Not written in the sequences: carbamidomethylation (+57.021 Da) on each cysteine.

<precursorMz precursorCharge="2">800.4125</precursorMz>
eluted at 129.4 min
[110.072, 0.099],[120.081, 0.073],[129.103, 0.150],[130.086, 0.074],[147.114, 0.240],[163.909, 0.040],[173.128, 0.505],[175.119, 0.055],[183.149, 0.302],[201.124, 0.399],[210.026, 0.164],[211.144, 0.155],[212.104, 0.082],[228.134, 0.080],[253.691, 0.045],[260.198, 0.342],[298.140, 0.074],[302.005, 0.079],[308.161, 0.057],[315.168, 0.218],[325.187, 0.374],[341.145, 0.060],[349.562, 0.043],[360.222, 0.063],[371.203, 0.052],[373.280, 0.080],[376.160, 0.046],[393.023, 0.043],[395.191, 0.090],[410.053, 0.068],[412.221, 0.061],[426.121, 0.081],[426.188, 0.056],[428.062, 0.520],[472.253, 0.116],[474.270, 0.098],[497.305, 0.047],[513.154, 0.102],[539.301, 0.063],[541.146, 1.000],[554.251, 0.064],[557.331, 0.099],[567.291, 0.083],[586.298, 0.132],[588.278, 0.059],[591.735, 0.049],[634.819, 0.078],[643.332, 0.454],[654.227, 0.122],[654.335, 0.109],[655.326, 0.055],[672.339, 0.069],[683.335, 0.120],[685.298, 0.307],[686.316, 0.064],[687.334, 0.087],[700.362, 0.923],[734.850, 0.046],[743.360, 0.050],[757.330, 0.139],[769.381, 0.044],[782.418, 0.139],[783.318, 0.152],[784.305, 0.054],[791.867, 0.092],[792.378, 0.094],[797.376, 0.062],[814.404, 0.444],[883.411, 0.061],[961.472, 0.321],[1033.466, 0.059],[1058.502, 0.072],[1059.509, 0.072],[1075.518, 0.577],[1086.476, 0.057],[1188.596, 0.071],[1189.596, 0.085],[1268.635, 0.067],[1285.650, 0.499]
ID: SLNPINFNPENNVK
Assignment confidence: secure
Mods: none; Calculated monoisotopic mass: 1598.8053 Da; Mass error: +3.2 ppm; Matched intensity: 59%; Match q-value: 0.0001; Protein match: Xin actin-binding repeat-containing protein 2 (XIRP2, A4UGR9); Location: 2095-2108; Protein's organism: Homo sapiens; Measured neutral mass: 1598.810 Da
Peak labels: 120.081 -> immonium F; 129.103 -> y1-H2O+; 130.086 -> y1-NH3+; 147.114 -> y1+; 173.128 -> a2+; 183.149 -> int. PI-CO; 201.124 -> b2+; 211.144 -> int. PI; 212.104 -> int. NP; 228.134 -> int. LN; 298.140 -> b3-NH3+; 315.168 -> b3+; 325.187 -> int. LNP; 341.145 -> int. NPE; 360.222 -> y3+; 376.160 -> int. NFN; 395.191 -> b4-NH3+; 412.221 -> b4+; 472.253 -> int. PINF; 474.270 -> y4+; 586.298 -> y10-NH3++; 634.819 -> y11-NH3++; 643.332 -> y11++; 683.335 -> y6-NH3+; 700.362 -> y6+; 769.381 -> b7-NH3+; 797.376 -> y7-NH3+; 814.404 -> y7+; 961.472 -> y8+; 1058.502 -> y9-NH3+; 1059.509 -> y9-NH3+ 13C; 1075.518 -> y9+; 1188.596 -> y10+; 1189.596 -> y10+ 13C; 1268.635 -> y11-NH3+; 1285.650 -> y11+

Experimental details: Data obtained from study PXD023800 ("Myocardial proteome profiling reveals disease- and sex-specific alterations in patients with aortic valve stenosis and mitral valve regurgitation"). The material is from Homo sapiens. Cleaved with trypsin. Frag. method: HCD.